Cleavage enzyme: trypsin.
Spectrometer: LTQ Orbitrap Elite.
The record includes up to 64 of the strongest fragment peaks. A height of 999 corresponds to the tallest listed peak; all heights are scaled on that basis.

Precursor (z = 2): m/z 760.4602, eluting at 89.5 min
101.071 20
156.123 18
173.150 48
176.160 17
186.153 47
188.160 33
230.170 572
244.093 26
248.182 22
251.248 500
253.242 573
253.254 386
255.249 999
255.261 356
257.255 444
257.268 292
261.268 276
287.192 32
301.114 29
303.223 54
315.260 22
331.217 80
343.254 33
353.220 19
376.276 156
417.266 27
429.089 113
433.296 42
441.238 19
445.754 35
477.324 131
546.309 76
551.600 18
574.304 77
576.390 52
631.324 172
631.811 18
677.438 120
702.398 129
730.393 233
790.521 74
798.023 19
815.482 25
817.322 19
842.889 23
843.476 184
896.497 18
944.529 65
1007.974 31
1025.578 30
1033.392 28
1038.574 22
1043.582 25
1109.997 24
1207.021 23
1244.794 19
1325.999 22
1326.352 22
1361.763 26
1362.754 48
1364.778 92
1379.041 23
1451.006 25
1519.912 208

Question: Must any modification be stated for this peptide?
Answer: Yes, namely a TMT 6/10/11-plex tag on the N-terminus and a TMT 6/10/11-plex tag on K10.

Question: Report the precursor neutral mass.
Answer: By the relation M = (m/z − 1.00728) × 2, M is 1518.906 Da.

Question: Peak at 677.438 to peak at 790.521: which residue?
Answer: Observed difference: 113.083. Matching residue: leucine or isoleucine (L/I). Residue mass: 113.084.

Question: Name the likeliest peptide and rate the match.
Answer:
  [TMT6plex]-TNEGVITVTK[TMT6plex] (99%)

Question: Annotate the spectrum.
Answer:
m/z 230.170: cleaved tag
m/z 301.114: int NEG
m/z 303.223: a1
m/z 331.217: b1
m/z 376.276: y1
m/z 417.266: a2
m/z 477.324: y2
m/z 546.309: a3
m/z 574.304: b3
m/z 576.390: y3
m/z 631.324: b4
m/z 677.438: y4
m/z 702.398: a5
m/z 730.393: b5
m/z 790.521: y5
m/z 815.482: a6
m/z 843.476: b6
m/z 944.529: b7
m/z 1025.578: b8-18
m/z 1043.582: b8
m/z 1519.912: prec

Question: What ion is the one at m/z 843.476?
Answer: m/z 843.476 is b6: the first 6 residues (TNEGVI), charge 1+.

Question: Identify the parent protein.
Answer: Desmoglein-2-like (DSG2, A0A3Q2EIL3), residues 309 to 318.

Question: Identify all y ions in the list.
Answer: y1, y2, y3, y4 and y5.